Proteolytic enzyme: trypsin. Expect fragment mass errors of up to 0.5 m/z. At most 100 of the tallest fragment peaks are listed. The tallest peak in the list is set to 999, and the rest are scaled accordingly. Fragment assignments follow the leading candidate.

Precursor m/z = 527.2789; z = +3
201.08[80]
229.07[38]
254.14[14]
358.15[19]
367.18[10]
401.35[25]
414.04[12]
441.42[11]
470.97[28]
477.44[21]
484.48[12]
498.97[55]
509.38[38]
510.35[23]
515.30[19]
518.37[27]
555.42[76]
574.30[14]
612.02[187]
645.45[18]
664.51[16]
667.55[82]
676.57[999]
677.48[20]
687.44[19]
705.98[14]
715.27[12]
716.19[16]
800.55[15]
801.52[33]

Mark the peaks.
y(8)^2+ 498.97 | y(9)^2+ +L 555.42 | y(10)^2+ +L 612.02 | y(11)^2+ +E 676.57 | b(2) +DI 229.07 | a(2) 201.08 | y(5) or y(11)-18^2+ 667.55

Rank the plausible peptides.
DIELLDTLYDKNK
Posterior probability: 99%

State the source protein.
TelA-like protein SAV1406 (SAV1406, P60107), residues 154 to 166.

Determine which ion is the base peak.
m/z: 676.57 | Ion: y(11)^2+ | Description: the last 11 residues (ELLDTLYDKNK), charge 2+